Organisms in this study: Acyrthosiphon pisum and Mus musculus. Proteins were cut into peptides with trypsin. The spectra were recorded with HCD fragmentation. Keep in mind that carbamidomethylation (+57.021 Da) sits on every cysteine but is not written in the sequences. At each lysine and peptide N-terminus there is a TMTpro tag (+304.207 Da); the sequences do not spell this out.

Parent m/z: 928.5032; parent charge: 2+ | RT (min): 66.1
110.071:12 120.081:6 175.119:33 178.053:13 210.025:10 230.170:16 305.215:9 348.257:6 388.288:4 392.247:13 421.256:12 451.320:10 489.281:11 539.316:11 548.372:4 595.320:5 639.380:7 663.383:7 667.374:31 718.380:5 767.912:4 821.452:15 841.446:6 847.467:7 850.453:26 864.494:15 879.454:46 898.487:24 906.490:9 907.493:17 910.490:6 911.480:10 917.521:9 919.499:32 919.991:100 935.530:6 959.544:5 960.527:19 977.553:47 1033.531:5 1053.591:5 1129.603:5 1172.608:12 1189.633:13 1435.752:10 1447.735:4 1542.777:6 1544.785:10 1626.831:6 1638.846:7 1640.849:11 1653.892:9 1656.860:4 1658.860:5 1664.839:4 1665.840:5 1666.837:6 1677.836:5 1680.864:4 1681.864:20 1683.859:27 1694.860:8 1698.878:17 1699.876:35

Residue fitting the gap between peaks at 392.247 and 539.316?
Subtraction gives 147.069, which matches the residue mass of phenylalanine (F) (147.068).

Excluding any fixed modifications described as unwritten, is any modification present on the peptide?
Negative.

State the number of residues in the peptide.
Residue count: 13.

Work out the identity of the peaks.
919.991: prec-NH3 2+
977.553: y8
879.454: b5
175.119: y1
919.499: prec-H2O 2+
667.374: b3
960.527: y8-NH3
392.247: b1
1189.633: y10
1172.608: y10-NH3
421.256: y3
489.281: y8 2+
539.316: b2
1435.752: b10
305.215: cleaved tag
663.383: y5
639.380: a3
841.446: b12 2+
120.081: imm F
718.380: b10 2+
959.544: y8-H2O
595.320: y10 2+
767.912: b11 2+
1447.735: y12-NH3

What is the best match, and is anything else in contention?
SFQPDTGRIEVFR
Chance of being right: 0.99
Other contenders: none close